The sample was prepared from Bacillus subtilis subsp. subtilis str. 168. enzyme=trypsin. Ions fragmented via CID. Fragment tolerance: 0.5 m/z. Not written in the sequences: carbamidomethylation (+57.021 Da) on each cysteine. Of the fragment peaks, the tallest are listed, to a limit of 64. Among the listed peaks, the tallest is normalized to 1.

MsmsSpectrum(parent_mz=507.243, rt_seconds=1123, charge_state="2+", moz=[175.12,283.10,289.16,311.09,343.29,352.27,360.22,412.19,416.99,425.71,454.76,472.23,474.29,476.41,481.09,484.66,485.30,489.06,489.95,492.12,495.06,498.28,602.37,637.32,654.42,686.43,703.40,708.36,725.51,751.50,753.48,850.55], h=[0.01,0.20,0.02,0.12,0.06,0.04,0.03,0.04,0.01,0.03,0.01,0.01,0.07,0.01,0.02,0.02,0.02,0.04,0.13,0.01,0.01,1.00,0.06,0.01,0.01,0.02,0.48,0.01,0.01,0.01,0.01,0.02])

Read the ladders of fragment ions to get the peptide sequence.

The 2+ precursor at m/z 507.243 corresponds to a neutral mass of 1012.471 Da.

y ladder as read from the C-terminus, with water plus a proton (19.018) as the base:
y1 175.12: +156.10 = R
y2 289.16: +114.04 = N
y3 360.22: +71.06 = A
y4 474.29: +114.07 = N
y5 602.37: +128.08 = K/Q
y6 703.40: +101.03 = T
y7 850.55: +147.15 = F
MH+ minus the last y ion: 162.93 = Y

Reading the b ions from the N-terminus, with a proton (1.007) as the start:
b2 311.09: +310.08 = maybe F + Y, or M(+15.99) + Y; order not shown
b3 412.19: +101.10 = T

Peptide: YFTQNANR | calculated mass: 1012.473 Da. The ladders do not distinguish K from Q.

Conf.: 99%
Peak annotations: 175.12 (y(1)), 283.10 (a(2)), 289.16 (y(2)), 311.09 (b(2)), 352.27 (y(6)²⁺), 360.22 (y(3)), 412.19 (b(3)), 425.71 (y(7)²⁺), 474.29 (y(4)), 498.28 (precursor-H2O²⁺), 602.37 (y(5)), 703.40 (y(6)), 850.55 (y(7))